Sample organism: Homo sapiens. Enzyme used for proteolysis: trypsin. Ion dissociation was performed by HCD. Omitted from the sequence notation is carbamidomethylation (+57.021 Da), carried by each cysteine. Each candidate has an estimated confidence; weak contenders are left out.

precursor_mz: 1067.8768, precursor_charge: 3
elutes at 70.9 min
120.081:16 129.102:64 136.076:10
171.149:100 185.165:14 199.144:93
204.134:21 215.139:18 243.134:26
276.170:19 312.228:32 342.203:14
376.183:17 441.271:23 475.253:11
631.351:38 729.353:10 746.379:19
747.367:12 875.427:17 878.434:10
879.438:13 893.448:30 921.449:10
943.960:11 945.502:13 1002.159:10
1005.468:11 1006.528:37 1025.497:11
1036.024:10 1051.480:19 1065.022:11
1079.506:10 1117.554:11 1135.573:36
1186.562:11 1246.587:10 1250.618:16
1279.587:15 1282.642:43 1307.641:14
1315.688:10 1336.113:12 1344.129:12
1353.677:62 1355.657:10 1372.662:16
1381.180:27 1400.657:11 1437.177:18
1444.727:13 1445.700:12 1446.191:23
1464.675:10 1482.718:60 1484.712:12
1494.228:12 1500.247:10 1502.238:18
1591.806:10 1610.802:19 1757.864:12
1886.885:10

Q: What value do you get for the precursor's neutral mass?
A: By the relation M = (m/z − 1.00728) × 3, M is 3200.609 Da.

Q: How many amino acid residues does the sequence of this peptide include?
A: Number of residues: 27.

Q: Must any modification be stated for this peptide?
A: Negative.

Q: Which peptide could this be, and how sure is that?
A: VVIEFNKDQLEEFKEAFELFDRVGDGK
Estimated confidence: 99%

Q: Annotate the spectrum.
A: 120.081 immonium F, 129.102 y1-H2O+, 171.149 a2+, 199.144 b2+, 204.134 y2+, 215.139 int IE-CO, 243.134 int IE, 276.170 int FK, 312.228 b3+, 342.203 int VIE, 376.183 y4+, 441.271 b4+, 475.253 y5+, 631.351 y6+, 729.353 y7-NH3+, 746.379 y7+, 875.427 y8-H2O+, 879.438 y15++, 893.448 y8+, 943.960 y16++, 945.502 b8+, 1006.528 y9+, 1065.022 y18++, 1117.554 y10-H2O+, 1135.573 y10+, 1186.562 y20++, 1250.618 y21++, 1282.642 y11+, 1307.641 y22++, 1315.688 b11+, 1353.677 y12+, 1355.657 b22-NH3++, 1372.662 y23-NH3++, 1381.180 y23++, 1437.177 y24-NH3++, 1444.727 b12+, 1445.700 y24++, 1446.191 y24++ 13C, 1482.718 y13+, 1502.238 y25++, 1591.806 b13+, 1610.802 y14+, 1757.864 y15+

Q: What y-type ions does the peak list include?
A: y2, y4, y5, y6, y7, y8, y9, y10, y11, y12, y13, y14, y15, y16, y18, y20, y21, y22, y23, y24 and y25.